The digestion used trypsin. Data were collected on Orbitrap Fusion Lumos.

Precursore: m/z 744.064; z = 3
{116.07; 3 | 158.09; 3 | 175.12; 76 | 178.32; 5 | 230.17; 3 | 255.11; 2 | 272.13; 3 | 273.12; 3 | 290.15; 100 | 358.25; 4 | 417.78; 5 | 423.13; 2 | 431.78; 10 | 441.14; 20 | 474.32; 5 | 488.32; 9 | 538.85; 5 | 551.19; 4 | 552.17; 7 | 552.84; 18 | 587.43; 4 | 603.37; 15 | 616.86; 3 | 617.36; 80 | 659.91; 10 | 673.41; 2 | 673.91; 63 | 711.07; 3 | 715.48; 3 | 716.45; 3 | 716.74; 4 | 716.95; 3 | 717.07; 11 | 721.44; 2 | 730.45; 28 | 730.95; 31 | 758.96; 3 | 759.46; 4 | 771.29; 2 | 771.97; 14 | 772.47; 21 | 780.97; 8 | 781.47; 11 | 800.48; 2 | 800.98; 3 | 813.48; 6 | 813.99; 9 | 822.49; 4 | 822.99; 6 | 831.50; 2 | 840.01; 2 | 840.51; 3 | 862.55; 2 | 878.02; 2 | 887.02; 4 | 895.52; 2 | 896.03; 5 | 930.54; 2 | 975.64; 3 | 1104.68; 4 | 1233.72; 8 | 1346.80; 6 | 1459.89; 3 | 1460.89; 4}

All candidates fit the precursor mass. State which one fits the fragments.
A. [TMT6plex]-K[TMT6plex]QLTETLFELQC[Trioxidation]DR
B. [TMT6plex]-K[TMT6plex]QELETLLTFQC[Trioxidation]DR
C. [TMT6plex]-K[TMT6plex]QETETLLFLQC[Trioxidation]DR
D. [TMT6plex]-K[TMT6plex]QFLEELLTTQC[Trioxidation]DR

The answer is D.

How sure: 0.90
Annotated peaks:
290.15 y2
617.36 b6(2+)
175.12 y1
673.91 b7(2+)
730.95 b8(2+)+i
730.45 b8(2+)
772.47 b9-18(2+)+i
441.14 y3
552.84 b5(2+)
771.97 b9-18(2+)
781.47 b9(2+)+i
431.78 b3(2+)
488.32 b4(2+)
1233.72 b6
780.97 b9(2+)
552.17 y4-17
1346.80 b7
822.99 b10-18(2+)+i
822.49 b10-18(2+)
551.19 y4-18
587.43 b1
1104.68 b5
887.02 b11-17(2+)
358.25 b2(2+)
1460.89 b8+i
975.64 b4
158.09 y1-17
272.13 y2-18
230.17 cleaved tag
1459.89 b8
273.12 y2-17
715.48 b2
862.55 b3
423.13 y3-18
895.52 b11(2+)
721.44 b8-18(2+)
831.50 b10(2+)
771.29 y6